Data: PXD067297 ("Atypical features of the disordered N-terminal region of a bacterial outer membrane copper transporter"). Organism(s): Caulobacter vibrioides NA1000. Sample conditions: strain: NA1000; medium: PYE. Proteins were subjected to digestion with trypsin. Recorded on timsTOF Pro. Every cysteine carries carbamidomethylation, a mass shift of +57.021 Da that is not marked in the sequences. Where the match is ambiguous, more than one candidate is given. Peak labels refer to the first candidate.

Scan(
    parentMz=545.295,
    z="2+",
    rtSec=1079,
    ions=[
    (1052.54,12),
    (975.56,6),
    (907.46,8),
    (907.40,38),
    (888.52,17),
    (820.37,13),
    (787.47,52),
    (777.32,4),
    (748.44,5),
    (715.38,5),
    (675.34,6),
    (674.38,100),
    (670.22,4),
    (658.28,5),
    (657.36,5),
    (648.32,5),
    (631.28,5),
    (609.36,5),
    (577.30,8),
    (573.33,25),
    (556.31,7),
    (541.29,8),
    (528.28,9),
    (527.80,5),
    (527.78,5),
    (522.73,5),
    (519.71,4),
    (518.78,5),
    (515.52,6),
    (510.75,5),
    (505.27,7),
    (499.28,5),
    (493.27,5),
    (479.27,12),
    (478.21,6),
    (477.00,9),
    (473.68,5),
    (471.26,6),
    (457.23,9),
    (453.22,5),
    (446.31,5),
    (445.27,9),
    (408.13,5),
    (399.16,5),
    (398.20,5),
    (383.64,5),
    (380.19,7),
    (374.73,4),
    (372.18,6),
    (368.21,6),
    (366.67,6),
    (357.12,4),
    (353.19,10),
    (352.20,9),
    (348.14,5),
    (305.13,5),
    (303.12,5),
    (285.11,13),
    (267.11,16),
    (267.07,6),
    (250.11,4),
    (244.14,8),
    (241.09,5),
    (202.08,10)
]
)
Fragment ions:
y4: 445.27
y5: 573.33
y6: 674.38
y7: 787.47
y8: 888.52
y9: 975.56
b3: 202.08
b4: 303.12
y5-NH3: 556.31
y6-NH3: 657.36
y9-H2O++: 479.27
b5-H2O: 398.20
Peptide matches:
* GGSTITQQVAK (confidence 99%)
Modified residues: none | Elemental formula: C45H80N14O17 | Matched intensity: 41% | Bonds covered: 6 of 10 | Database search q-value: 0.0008 | From protein: Penicillin-binding protein 1A (pbpY, A0A0H3C958) | Species: Caulobacter vibrioides | Measured neutral mass: 1088.575 Da | Order not shown by the fragments: Q8-K11